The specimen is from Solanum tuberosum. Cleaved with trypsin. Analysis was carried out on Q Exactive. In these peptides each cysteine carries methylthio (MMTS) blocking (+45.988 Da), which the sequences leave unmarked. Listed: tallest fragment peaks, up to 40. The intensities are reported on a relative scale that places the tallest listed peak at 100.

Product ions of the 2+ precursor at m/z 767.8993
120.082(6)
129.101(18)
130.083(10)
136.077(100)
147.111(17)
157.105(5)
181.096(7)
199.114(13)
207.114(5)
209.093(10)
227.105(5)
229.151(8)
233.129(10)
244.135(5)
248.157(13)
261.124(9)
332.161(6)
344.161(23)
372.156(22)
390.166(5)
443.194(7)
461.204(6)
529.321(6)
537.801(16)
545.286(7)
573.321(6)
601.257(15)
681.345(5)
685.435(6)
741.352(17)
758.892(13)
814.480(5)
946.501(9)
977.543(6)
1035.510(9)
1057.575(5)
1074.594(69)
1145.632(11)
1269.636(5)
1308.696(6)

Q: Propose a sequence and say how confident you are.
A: EPYAPYERPALTK
Probability: 0.99

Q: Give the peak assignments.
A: 129.10 [y1-H2O]; 136.08 [imm Y]; 147.11 [y1]; 209.09 [b2-H2O]; 227.11 [b2]; 233.13 [PY-CO internal]; 248.16 [y2]; 261.12 [PY internal]; 332.16 [PYA internal]; 372.16 [b3-H2O]; 390.17 [b3]; 443.19 [b4-H2O]; 461.20 [b4]; 537.80 [y9++]; 573.32 [y10++]; 685.44 [y6]; 758.89 [precursor-H2O++]; 814.48 [y7]; 977.54 [y8]; 1057.58 [y9-NH3]; 1074.59 [y9]; 1145.63 [y10]; 1269.64 [b11-H2O]; 1308.70 [y11]

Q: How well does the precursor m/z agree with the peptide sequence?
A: The error is +0.8 ppm relative to the theoretical m/z of 767.8986.